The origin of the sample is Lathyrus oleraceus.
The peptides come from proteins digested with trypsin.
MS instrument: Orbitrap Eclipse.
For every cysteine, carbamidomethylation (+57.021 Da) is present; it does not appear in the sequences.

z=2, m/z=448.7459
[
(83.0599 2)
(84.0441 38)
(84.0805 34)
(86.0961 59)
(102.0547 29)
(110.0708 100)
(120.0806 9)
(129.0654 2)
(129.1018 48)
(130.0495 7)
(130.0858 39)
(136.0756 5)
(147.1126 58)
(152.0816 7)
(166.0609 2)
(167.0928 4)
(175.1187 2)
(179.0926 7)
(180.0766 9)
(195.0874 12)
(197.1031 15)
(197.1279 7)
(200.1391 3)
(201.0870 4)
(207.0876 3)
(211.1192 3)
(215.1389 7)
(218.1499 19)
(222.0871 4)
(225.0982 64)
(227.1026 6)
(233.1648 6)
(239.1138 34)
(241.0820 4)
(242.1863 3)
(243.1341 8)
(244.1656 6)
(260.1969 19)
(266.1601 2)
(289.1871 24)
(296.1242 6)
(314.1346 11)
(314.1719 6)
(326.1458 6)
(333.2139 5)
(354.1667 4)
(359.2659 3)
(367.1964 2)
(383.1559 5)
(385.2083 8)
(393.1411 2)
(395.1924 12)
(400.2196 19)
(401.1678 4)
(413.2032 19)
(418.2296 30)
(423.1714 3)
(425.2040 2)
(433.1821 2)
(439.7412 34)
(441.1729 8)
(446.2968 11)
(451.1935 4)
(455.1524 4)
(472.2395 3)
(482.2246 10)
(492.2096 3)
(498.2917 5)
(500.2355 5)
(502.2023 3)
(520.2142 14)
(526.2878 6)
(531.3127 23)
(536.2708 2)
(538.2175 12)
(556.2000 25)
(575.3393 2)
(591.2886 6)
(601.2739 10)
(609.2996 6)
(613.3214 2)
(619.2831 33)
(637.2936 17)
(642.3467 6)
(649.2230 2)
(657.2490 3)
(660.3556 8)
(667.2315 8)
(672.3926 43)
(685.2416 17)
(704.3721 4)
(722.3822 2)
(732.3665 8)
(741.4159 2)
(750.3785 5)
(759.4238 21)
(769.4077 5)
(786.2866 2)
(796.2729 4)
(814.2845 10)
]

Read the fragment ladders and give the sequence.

Charge 2+ and m/z 448.7459 put the neutral mass of the precursor at 895.477 Da.

The y-ion series, read from the C-terminus, with a start of 19.018 (water plus a proton):
y1 147.1126: +128.0948 = K
y2 260.1969: +113.0843 = L/I
y3 359.2659: +99.0690 = V
y4 446.2968: +87.0309 = S
y5 575.3393: +129.0425 = E
y6 672.3926: +97.0533 = P
y7 759.4238: +87.0312 = S
From the last y ion to the intact peptide (MH+): 137.06 = H

The b series goes from the N-terminus, and its starting value is a proton (1.007):
b2 225.0982: +224.0909 = a gap that could be H + S
b4 451.1935: +226.0953 = a gap that could be E + P
b6 637.2936: +186.1001 = a gap that could be S + V
b7 750.3785: +113.0849 = L/I
From the last b ion up to MH+ less water: 128.10 = K

The peptide that matches is HSPESVIK, with a calculated mass of 895.476 Da. Caveat: nothing in these steps tells L from I.

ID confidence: 99%
Fragment assignments:
| m/z | ion |
|---|---|
| 84.0441 | imm E-H2O |
| 84.0805 | imm K-NH3 |
| 86.0961 | imm L/I |
| 102.0547 | imm E |
| 110.0708 | imm H |
| 129.1018 | y1-H2O+ |
| 130.0858 | y1-NH3+ |
| 147.1126 | y1+ |
| 197.1031 | a2+ |
| 207.0876 | b2-H2O+ |
| 215.1389 | y4-NH3++ |
| 225.0982 | b2+ |
| 227.1026 | int(PE) |
| 242.1863 | y2-H2O+ |
| 260.1969 | y2+ |
| 296.1242 | int(SPE-H2O) |
| 314.1346 | int(SPE) |
| 359.2659 | y3+ |
| 401.1678 | int(SPES) |
| 413.2032 | int(PESV) |
| 433.1821 | b4-H2O+ |
| 439.7412 | prec-H2O++ |
| 446.2968 | y4+ |
| 451.1935 | b4+ |
| 520.2142 | b5-H2O+ |
| 526.2878 | int(PESVI) |
| 575.3393 | y5+ |
| 609.2996 | a6+ |
| 619.2831 | b6-H2O+ |
| 637.2936 | b6+ |
| 672.3926 | y6+ |
| 722.3822 | a7+ |
| 732.3665 | b7-H2O+ |
| 741.4159 | y7-H2O+ |
| 750.3785 | b7+ |
| 759.4238 | y7+ |